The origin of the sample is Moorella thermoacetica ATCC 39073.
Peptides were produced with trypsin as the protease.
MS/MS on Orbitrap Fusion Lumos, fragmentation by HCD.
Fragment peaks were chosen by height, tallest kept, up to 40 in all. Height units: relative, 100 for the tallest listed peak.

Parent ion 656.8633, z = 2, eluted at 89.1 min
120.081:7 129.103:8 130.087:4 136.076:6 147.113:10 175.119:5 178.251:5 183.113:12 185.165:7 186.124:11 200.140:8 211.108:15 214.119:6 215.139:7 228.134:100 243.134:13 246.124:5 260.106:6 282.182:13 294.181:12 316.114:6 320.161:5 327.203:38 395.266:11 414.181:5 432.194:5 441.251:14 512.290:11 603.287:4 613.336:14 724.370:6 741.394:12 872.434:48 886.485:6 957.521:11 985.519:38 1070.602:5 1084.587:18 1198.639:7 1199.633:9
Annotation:
mz,ion
147.113,y1
603.287,y5
886.485,y8
957.521,y9
1070.602,y10
1199.633,y11
243.134,b2
129.103,y1-18
130.087,y1-17
186.124,y2-18
215.139,a2
120.081,F immonium
Candidate sequences:
1) LEIAGLLHDFGK [0.90]
Chemical formula: C61H97N15O17
Theoretical neutral mass: 1311.7187 Da
Precursor error: -5.1 ppm
Explained intensity: 18%
Backbone bonds with an ion: 6 of 11
Measured neutral mass: 1311.712 Da
Probable second peptide in the scan: INVIMQTAFFK [z=2] - b2 228.134, y2 294.181, b3 327.203, y3 441.251, y4 512.290, y5 613.336, y6 741.394, y7 872.434, y8 985.519, y9 1084.587, y10 1198.639